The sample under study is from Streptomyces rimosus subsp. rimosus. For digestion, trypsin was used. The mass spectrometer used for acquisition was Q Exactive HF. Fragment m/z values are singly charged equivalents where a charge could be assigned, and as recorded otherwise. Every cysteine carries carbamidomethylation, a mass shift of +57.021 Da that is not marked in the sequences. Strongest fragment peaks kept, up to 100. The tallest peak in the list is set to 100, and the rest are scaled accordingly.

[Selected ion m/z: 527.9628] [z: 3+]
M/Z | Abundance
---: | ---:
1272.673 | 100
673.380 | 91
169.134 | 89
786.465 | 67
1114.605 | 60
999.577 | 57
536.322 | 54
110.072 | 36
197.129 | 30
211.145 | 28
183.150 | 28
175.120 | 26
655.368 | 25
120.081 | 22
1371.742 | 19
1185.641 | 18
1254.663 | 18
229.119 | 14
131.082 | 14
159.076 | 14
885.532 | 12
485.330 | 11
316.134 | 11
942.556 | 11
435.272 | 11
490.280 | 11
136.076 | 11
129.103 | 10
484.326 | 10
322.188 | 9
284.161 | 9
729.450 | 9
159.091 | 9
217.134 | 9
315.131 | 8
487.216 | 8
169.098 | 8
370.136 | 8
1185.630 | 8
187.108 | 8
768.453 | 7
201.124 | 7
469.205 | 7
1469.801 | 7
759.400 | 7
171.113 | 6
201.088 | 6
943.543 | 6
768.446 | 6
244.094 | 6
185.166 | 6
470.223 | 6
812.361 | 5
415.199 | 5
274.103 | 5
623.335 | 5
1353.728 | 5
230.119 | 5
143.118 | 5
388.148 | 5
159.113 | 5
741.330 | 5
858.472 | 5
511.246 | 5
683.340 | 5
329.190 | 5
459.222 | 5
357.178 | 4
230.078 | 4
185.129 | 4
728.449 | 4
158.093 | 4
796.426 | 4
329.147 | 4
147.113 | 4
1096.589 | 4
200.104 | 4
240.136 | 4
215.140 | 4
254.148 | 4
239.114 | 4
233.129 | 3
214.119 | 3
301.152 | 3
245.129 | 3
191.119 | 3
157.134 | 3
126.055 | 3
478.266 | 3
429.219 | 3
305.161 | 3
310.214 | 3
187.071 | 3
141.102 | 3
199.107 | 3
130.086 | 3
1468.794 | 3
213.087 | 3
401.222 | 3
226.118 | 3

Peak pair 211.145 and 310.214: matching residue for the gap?
The gap is 99.069, which matches valine (V), residue mass 99.068.

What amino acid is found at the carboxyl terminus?
Arginine (R)

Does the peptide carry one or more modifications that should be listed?
No modification to report.

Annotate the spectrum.
110.072: imm H
120.081: imm F
131.082: internal SA-CO
158.093: y1-NH3+
159.076: internal SA
159.113: internal VS-CO
169.098: internal VS-H2O
169.134: internal PV-CO
175.120: y1+
183.150: a2+
187.071: internal AD
187.108: internal VS
197.129: internal PV
211.145: b2+
214.119: internal GGV
215.140: internal TL
230.078: internal DGG
239.114: internal HT
244.094: internal ADG
274.103: internal SAD
284.161: internal PVS
305.161: y2-NH3+
310.214: b3+
322.188: y2+
329.147: internal DGGV
435.272: y3+
470.223: internal PVSAD
536.322: y4+
655.368: y5-H2O+
673.380: y5+
768.453: y6-H2O+
786.465: y6+
796.426: b9+
885.532: y7+
942.556: y8+
999.577: y9+
1096.589: y10-H2O+
1114.605: y10+
1185.641: y11+
1254.663: y12-H2O+
1272.673: y12+
1353.728: y13-H2O+
1371.742: y13+
1468.794: y14+

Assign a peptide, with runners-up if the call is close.
LPVSADGGVLHTLFR - 0.99